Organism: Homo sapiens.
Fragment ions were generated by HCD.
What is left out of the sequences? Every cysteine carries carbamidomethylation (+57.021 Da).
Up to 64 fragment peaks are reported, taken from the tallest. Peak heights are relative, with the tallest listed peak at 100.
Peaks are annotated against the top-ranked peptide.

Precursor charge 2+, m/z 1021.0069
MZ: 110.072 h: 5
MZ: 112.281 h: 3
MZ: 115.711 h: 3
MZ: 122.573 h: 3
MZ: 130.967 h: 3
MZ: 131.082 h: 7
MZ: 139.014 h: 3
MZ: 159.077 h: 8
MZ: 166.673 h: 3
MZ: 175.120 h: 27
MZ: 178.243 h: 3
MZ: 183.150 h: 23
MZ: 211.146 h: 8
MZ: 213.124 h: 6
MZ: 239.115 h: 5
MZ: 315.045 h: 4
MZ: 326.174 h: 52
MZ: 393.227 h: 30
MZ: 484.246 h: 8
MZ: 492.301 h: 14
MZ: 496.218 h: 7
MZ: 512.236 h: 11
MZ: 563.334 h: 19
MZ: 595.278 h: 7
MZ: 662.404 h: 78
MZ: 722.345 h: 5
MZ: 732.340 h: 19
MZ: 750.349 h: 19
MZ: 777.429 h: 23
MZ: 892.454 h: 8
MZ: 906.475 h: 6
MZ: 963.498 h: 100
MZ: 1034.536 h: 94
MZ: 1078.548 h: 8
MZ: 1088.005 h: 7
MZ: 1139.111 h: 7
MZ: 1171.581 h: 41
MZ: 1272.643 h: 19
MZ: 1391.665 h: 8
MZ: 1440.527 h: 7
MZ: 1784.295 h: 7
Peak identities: y(1) 175.120 | y(3) 393.227 | y(4) 492.301 | y(5) 563.334 | y(6) 662.404 | y(7) 777.429 | y(8) 906.475 | y(9) 963.498 | y(10) 1034.536 | y(12) 1272.643 | b(2) 159.077 | a(2) 131.082 | internal PL-CO 183.150 | internal PL 211.146 | internal TH 239.115 | internal PLD 326.174 | internal PLDGE 512.236 | imm H 110.072
ID: SAVPLDGETHAGEDVAVFAR
Reliability: almost certain, 99%
Elemental formula: C88H137N25O31
Monoisotopic mass: 2039.9912 Da
Intensity explained: 74%
Cleavages seen: 11 of 19
Protein match: Alkaline phosphatase, germ cell type (ALPG, P10696)
Protein positions: 442-461